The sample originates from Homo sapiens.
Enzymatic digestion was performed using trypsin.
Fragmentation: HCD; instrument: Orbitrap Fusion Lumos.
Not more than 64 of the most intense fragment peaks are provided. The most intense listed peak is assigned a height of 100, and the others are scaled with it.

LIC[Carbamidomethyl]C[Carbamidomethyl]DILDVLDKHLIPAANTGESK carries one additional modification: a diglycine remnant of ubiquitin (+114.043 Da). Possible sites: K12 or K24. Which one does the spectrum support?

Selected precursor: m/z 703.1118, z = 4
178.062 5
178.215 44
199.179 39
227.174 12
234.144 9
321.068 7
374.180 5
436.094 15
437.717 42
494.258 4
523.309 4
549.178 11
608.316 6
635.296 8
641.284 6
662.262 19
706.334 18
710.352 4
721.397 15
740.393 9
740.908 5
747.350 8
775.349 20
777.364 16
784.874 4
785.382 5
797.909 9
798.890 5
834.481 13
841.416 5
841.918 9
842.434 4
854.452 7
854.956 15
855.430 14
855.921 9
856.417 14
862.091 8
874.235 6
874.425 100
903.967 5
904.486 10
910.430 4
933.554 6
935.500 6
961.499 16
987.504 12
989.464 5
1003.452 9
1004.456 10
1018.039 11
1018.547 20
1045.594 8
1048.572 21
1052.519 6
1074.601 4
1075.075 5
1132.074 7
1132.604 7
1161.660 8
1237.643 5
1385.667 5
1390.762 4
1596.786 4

Modification at K12 explains y9^2 at 437.717, y7 at 706.334 and y9 at 874.425; modification at K24 does not. The position is K12, as in LIC[Carbamidomethyl]C[Carbamidomethyl]DILDVLDK[GG]HLIPAANTGESK.

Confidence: almost certain, 99%
Peak assignments: 874.425 -> y9 | 437.717 -> y9^2 | 199.179 -> a2 | 775.349 -> b6 | 1018.547 -> y18^2 iso1 | 662.262 -> b5 | 706.334 -> y7 | 777.364 -> y8 | 961.499 -> y17^2 | 436.094 -> int. C[Carbamidomethyl]C[Carbamidomethyl]D | 856.417 -> y9-18 | 227.174 -> b2 | 987.504 -> y10 | 1018.039 -> y18^2 | 549.178 -> int. IC[Carbamidomethyl]C[Carbamidomethyl]D | 1004.456 -> b8 iso1 | 1003.452 -> b8 | 234.144 -> y2 | 740.393 -> y13^2 | 797.909 -> y14^2 | 747.350 -> a6 | 635.296 -> y6 | 321.068 -> int. C[Carbamidomethyl]C[Carbamidomethyl] | 854.452 -> y15^2 | 608.316 -> b14^3 | 1237.643 -> y12 | 494.258 -> y10^2